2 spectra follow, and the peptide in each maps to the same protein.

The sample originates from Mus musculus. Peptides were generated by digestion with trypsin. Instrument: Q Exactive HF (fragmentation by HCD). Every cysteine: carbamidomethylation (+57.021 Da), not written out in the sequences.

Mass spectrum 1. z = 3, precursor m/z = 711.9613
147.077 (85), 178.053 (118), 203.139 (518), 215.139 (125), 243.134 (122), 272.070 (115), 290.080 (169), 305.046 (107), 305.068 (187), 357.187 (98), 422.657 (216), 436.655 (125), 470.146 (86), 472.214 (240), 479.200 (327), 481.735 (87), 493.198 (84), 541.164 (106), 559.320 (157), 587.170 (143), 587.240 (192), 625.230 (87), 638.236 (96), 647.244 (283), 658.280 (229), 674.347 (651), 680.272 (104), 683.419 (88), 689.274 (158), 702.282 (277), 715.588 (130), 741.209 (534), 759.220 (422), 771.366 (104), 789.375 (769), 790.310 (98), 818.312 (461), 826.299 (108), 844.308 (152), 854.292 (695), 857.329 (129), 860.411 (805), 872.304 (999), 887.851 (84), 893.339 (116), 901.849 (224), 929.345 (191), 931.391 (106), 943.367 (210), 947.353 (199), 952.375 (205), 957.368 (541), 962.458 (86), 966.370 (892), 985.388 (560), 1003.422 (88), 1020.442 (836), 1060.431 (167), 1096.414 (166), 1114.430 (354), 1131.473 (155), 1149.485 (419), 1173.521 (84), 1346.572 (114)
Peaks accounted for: {"y2 +LA": 203.139, "y5 +RAE": 559.320, "y6 +D": 674.347, "y7 +D": 789.375, "y8 +A": 860.411, "y9 +C": 1020.442, "y10 +E": 1149.485, "b2 +EC": 290.080, "b4 +CH": 587.170, "b6 +GD": 759.220, "b7 +L": 872.304, "b7^2+": 436.655, "b8 +L": 985.388, "b8^2+": 493.198, "b9 +E": 1114.430, "b15^2+": 901.849, "b16^2+ +E": 966.370, "y7-18": 771.366, "y9-17": 1003.422, "y10-18": 1131.473, "b2-18": 272.070, "b6-18": 741.209, "b7-18": 854.292, "b9-18": 1096.414, "b14-18^2+": 857.329, "b15-17^2+": 893.339, "b16-18^2+": 957.368, "a7": 844.308, "int(LE-28)": 215.139, "int(LE)": 243.134, "int(RAE)": 357.187, "int(CHGD)": 470.146, "int(DRAE)": 472.214}
Match: ECCHGDLLECADDRAELA
ID confidence: 99%

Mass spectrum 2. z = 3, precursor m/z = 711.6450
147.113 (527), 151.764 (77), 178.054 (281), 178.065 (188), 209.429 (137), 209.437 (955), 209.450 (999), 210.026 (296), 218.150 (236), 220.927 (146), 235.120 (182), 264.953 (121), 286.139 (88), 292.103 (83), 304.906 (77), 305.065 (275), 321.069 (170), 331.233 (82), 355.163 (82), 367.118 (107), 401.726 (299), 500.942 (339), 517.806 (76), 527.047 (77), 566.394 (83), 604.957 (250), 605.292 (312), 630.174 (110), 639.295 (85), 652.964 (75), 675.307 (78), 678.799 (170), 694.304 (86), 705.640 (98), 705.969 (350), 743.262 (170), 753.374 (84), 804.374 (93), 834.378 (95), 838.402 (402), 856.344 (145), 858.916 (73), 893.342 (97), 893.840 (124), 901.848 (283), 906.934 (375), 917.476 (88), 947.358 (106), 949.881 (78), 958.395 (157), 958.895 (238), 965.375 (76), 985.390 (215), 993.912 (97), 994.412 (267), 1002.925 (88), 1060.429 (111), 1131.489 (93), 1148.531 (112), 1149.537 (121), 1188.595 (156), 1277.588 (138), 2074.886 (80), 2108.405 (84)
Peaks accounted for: {"y1 +K": 147.113, "y2 +A": 218.150, "y3 +L": 331.233, "y7^2+": 401.726, "y8 +D": 917.476, "y10 +CA": 1148.531, "y11 +E": 1277.588, "y11^2+": 639.295, "y15^2+": 838.402, "y16^2+ +H": 906.934, "y16^3+": 604.957, "b2 +CC": 321.069, "b5 +HGD": 630.174, "b6 +L": 743.262, "b7 +L": 856.344, "b8 +E": 985.390, "b15^2+": 901.848, "b16^2+ +L": 958.395, "b17^2+ +A": 993.912, "b15-17^2+": 893.342, "b16-17^2+": 949.881, "parent-18^3+": 705.640, "parent-17^3+": 705.969, "int(GDL)": 286.139, "y16^3+ M+1": 605.292, "b15-17^2+ M+1": 893.840, "b16^2+ M+1": 958.895, "y10 M+1": 1149.537}
Match: CCHGDLLECADDRAELAK
ID confidence: 99%

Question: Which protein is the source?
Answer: Albumin (Alb, P07724).

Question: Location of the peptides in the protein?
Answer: ECCHGDLLECADDRAELA (268-285), CCHGDLLECADDRAELAK (269-286).

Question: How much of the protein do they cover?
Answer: Coverage = 19/608 residues = 3%.